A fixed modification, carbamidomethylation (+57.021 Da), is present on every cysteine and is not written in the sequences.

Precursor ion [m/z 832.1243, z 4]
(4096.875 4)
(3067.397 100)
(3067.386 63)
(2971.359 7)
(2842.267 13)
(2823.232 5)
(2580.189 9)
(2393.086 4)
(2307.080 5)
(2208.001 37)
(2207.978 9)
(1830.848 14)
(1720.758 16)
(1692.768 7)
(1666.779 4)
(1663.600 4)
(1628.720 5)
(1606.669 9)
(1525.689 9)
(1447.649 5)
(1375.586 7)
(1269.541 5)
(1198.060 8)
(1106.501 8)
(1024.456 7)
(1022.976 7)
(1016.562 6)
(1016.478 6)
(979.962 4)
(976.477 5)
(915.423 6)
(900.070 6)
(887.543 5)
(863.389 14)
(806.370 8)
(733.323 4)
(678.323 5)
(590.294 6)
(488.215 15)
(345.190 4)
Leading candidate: EEPGAFDWSVYSQHACLIEDKGESWQEK - probable, 90%
Calculated mass: 3324.4670 Da | Error: +0.3 ppm | Explained intensity: 44% | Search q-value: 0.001 | Source protein: Phenylethanolamine N-methyltransferase (Pnmt, P40935) | Protein positions: 127-154 | Taxon: Mus musculus | Observed mass: 3324.468 Da | Residues the ladder does not order: P3-A5, F6-D7, W8-S9, S12-Q13, A15-E19, D20-K21, E23-S24, W25-Q26, E27-K28
What each peak is:
| m/z | ion |
|---|---|
| 488.22 | DWSV internal |
| 590.29 | y4 |
| 806.37 | y6 |
| 863.39 | y7 |
| 915.42 | y15++ |
| 1022.98 | y17++ |
| 1106.50 | y9 |
| 1525.69 | b26++ |
| 1692.77 | y14 |
| 2208.00 | y18 |
| 2307.08 | y19 |
| 2580.19 | y21 |
| 2842.27 | y23 |
| 3067.39 | y26 |

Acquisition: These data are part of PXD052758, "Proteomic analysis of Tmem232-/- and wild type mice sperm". The analysed material came from Mus musculus. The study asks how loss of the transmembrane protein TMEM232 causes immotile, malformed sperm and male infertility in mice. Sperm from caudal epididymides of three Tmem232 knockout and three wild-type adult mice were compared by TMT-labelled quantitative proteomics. Recorded for this sample: material: sperm from caudal epididymis; time: 8 weeks old; multiplexed genotypes: Tmem232 knockout and wild type. The proteins were cleaved with trypsin. Measured on timsTOF Pro. Fragments with a clear isotope pattern were recalculated as singly charged ions.